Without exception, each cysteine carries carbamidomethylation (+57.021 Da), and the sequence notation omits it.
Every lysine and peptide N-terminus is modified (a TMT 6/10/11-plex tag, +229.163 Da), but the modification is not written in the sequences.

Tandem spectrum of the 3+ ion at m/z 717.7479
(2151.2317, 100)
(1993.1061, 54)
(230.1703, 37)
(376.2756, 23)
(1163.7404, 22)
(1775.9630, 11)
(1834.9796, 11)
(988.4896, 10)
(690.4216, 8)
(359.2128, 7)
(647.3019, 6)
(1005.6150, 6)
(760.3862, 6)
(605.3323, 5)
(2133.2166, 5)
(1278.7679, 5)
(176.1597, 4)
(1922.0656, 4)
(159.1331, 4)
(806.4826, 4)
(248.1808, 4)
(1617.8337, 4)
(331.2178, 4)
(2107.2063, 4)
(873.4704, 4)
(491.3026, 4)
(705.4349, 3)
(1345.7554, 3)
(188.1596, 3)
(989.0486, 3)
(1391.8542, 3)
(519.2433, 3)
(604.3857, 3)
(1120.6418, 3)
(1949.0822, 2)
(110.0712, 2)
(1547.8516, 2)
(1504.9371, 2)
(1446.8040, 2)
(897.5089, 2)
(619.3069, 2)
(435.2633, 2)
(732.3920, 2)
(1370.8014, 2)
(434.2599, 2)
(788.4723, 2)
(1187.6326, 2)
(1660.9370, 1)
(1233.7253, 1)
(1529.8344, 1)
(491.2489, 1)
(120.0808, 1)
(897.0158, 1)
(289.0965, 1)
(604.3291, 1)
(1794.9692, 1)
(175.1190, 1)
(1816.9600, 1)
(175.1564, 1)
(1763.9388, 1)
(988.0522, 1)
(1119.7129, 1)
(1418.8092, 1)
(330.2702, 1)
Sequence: ECQLIDKTTLDK (secure, 99%)
PTMs: only the fixed ones | Elemental formula: C85[13C]12H166N19[15N]3O29S | Theoretical neutral mass: 2150.2225 Da | Share of listed intensity explained: 64% | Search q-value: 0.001 | Protein's organism: Homo sapiens | Cleavage: one end was not made by the enzyme
Labelled peaks: prec at 2151.2317, cleaved tag at 230.1703, y1 at 376.2756, y6 at 1163.7404, b11 at 1775.9630, b6 at 988.4896, b1 at 359.2128, b3 at 647.3019, b4 at 760.3862, y7 at 1278.7679, y5 at 806.4826, a1 at 331.2178, b5 at 873.4704, y2 at 491.3026, y4 at 705.4349, b7 at 1345.7554, y8 at 1391.8542, b2 at 519.2433, y3 at 604.3857, b9 at 1547.8516, y9 at 1504.9371, b8 at 1446.8040, a3 at 619.3069, a4 at 732.3920, y5-H2O at 788.4723, b10 at 1660.9370, b9-H2O at 1529.8344, a2 at 491.2489, y11²⁺ at 897.0158, a8 at 1418.8092

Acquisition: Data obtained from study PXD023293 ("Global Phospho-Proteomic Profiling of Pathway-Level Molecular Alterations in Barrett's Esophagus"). This one is from Homo sapiens. The sample: material: esophageal biopsy; multiplexed: Barrett's esophagus, paired adjacent normal and non-Barrett's control biopsies. The proteins had been digested by trypsin. The spectra were recorded on Q Exactive HF-X. Peaks come from MaxQuant's processed lists, in which most multiply charged fragments are given as 1+.